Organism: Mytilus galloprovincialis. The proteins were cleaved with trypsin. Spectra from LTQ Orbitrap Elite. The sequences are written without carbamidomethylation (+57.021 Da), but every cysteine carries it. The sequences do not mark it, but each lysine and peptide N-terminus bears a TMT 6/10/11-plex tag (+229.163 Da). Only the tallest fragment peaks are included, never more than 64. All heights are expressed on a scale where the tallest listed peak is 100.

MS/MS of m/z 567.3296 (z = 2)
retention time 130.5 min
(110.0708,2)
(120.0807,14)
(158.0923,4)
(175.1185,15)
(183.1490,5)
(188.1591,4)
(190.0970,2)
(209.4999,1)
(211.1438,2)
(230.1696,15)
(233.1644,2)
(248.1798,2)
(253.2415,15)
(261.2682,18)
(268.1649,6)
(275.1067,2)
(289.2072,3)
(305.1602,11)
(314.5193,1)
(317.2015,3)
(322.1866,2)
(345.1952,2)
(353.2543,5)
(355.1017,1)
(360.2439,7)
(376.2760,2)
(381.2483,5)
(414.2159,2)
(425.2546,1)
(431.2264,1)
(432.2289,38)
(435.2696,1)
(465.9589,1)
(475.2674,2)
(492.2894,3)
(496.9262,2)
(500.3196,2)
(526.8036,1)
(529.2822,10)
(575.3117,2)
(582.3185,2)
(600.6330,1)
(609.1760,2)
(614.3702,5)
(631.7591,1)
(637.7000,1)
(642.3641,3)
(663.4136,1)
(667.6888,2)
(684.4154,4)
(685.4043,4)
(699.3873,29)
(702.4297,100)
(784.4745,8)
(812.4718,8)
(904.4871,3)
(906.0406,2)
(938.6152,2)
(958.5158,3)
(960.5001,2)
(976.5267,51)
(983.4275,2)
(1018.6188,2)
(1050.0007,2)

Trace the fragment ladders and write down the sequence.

With m/z 567.3296 and charge 2+, the precursor has a neutral mass of 1132.645 Da.

Reading from the C-terminal end, the y series starts at water plus a proton (19.018):
y1 175.1185: +156.1007 = R
y2 322.1866: +147.0681 = F
y3 435.2696: +113.0830 = L/I
y4 492.2894: +57.0198 = G
y6 702.4297: +210.1403 = possibly L/I + P (order not shown)
Remaining mass between the last y ion and MH+: 431.22 = possibly A + M, or D + S, after taking off the terminal +229.16 (order not shown)

The b series goes from the N-terminus, and its starting value is a proton (1.007):
b1 317.2015: +316.1942 = S with the terminal +229.16
b2 432.2289: +115.0274 = D
b3 529.2822: +97.0533 = P
b4 642.3641: +113.0819 = L/I
b5 699.3873: +57.0232 = G
b6 812.4718: +113.0845 = L/I
MH+ minus water minus the last b ion: 303.17 = possibly F + R (order not shown)

The matched peptide is SDPIGLFR, calculated mass 1132.644 Da. Telling L from I takes more than these masses.

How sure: very high
Explained peaks: 120.0807: imm(F), 158.0923: y1-NH3, 175.1185: y1, 183.1490: internal-PI-CO, 211.1438: internal-PI, 230.1696: intact tag, 268.1649: internal-PIG, 289.2072: a1, 305.1602: y2-NH3, 317.2015: b1, 322.1866: y2, 381.2483: internal-PIGL, 414.2159: b2-H2O, 432.2289: b2, 435.2696: y3, 475.2674: y4-NH3, 492.2894: y4, 529.2822: b3, 614.3702: a4, 642.3641: b4, 685.4043: y6-NH3, 699.3873: b5, 702.4297: y6, 784.4745: a6, 812.4718: b6